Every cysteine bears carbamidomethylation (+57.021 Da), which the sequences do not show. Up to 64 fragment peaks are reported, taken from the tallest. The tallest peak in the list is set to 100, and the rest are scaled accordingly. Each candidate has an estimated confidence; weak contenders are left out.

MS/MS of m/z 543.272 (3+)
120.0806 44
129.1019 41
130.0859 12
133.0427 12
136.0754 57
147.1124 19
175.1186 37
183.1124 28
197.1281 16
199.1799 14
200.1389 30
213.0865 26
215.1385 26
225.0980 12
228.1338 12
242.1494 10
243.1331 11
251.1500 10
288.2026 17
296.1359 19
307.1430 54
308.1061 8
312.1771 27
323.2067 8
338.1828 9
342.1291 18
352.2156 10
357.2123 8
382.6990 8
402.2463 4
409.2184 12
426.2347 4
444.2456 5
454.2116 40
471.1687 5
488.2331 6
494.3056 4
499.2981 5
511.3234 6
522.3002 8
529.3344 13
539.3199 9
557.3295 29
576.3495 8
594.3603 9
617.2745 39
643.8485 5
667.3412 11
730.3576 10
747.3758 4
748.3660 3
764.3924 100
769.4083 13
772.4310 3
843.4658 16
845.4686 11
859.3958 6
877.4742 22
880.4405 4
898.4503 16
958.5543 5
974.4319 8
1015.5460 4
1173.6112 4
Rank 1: KVESLPDELYFCK (secure, 99%)
PTMs: only the fixed ones
Calculated monoisotopic mass: 1626.7963 Da
Share of listed intensity explained: 44%
Backbone bonds with an ion: 10 of 12
Measured neutral mass: 1626.794 Da
Termini: one end was not made by the enzyme
Order not fixed by the main ion series: K1-E3
Annotation: immonium Y = 136.0754; y2 = 307.1430; immonium F = 120.0806; y1-H2O = 129.1019; y3 = 454.2116; y4 = 617.2745; b5 = 557.3295; y1 = 147.1124; PDE internal = 342.1291; b8 = 898.4503; b7 = 769.4083; a5 = 529.3344; immonium C(cam) = 133.0427; y1-NH3 = 130.0859; y5 = 730.3576; b5-H2O = 539.3199; y7 = 974.4319; b3 = 357.2123; y6 = 859.3958; b4 = 444.2456; YFC internal = 471.1687; b8-H2O = 880.4405; b4-H2O = 426.2347

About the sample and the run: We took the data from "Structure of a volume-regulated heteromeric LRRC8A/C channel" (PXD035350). The study covers Homo sapiens and Mus musculus. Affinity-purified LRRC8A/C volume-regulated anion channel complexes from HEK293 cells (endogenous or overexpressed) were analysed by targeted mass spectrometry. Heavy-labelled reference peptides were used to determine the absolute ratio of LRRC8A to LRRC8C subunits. Proteolysis was carried out with trypsin. The peptides were measured on Orbitrap Exploris 480.